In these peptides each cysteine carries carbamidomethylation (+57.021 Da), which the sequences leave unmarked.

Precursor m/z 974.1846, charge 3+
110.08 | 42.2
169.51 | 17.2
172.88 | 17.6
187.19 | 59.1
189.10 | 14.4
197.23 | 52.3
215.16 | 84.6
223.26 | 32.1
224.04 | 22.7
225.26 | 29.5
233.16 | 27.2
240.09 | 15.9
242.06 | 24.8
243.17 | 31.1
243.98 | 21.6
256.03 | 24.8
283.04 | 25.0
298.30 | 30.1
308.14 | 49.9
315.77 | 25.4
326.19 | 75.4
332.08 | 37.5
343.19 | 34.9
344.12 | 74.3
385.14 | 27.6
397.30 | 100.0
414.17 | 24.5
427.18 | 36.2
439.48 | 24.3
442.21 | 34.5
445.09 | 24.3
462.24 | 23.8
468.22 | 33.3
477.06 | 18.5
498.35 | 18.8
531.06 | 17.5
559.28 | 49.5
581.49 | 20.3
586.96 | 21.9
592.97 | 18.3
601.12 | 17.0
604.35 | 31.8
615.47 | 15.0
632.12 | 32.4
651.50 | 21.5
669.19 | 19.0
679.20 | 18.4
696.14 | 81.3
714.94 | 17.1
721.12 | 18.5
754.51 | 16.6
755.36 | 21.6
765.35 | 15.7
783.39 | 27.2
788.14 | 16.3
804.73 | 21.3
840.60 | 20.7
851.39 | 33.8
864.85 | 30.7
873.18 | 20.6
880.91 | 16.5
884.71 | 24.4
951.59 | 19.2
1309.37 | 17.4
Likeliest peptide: ELTLTATSVPSFINHPLVCGPAFAHLK
Estimated probability: 0.90
Calculated mass: 2919.5317 Da
Error: +0.1 ppm
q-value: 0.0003
What each peak is:
- 397.30: y3
- 468.22: y4
- 308.14: y5++
- 783.39: y7
- 243.17: b2
- 344.12: b3
- 242.06: y2-H2O
- 765.35: y7-H2O
- 215.16: a2
- 110.08: H immonium

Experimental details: Protein cleavage by trypsin. The experiment used Orbitrap Fusion Lumos as its mass spectrometer. Fragments were measured at unit resolution, so match them within 0.5 m/z.